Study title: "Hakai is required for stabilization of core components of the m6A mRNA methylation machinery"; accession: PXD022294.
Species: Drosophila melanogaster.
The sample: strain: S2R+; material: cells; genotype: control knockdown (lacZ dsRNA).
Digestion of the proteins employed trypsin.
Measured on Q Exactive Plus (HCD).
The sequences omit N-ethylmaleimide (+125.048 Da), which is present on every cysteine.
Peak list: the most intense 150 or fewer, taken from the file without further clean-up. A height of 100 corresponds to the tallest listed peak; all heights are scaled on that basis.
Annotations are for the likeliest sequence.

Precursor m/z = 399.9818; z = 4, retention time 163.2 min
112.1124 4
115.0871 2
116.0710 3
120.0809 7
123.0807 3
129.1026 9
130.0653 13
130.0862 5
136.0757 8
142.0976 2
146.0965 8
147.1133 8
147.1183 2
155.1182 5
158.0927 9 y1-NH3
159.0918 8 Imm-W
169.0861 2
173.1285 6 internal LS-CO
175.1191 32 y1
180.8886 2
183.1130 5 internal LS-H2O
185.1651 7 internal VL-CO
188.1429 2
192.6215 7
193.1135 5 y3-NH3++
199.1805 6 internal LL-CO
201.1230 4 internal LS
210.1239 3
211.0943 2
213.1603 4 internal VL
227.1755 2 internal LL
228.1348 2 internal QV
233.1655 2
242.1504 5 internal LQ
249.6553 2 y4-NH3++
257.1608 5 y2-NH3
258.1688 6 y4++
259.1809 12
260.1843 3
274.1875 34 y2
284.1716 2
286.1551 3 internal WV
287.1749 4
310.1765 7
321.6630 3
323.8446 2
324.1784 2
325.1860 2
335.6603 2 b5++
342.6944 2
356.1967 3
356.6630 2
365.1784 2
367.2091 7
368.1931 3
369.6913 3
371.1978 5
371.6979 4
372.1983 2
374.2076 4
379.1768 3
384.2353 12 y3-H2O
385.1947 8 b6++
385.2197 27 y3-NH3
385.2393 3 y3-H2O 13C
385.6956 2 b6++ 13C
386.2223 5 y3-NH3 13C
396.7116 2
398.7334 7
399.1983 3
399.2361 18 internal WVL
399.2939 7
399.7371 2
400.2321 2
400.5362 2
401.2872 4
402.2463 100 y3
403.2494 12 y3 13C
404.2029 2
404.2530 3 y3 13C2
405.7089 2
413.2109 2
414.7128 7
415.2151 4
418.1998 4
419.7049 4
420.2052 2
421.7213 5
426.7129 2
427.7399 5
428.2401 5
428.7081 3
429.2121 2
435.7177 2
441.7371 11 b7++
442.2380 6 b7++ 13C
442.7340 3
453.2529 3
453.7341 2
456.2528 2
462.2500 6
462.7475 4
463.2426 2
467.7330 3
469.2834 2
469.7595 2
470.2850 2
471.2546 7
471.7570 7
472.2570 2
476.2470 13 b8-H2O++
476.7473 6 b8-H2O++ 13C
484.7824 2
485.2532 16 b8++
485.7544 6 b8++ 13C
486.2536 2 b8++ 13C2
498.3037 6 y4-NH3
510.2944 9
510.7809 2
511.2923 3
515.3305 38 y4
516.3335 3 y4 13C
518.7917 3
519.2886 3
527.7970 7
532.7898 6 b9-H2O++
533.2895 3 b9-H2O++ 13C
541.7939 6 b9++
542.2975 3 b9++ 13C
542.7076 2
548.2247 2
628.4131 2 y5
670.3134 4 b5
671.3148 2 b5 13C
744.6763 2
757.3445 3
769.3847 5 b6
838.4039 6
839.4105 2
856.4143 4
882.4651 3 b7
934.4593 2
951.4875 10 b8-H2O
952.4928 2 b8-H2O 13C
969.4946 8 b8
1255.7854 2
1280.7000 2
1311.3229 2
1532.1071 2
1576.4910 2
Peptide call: M(+15.99)KHAWVLSLLQVR (prob. 0.98)
Modified residues: oxidation on M1; Chemical formula: C73H121N21O17S; Monoisotopic mass: 1595.8970 Da; Precursor mass error: +0.7 ppm; Share of listed intensity explained: 57%; Protein match: Dynactin subunit 1 (DCTN1-p150, P13496); Location: 1182-1194; Observed mass: 1595.898 Da; Residues the ladder does not order: M1-W5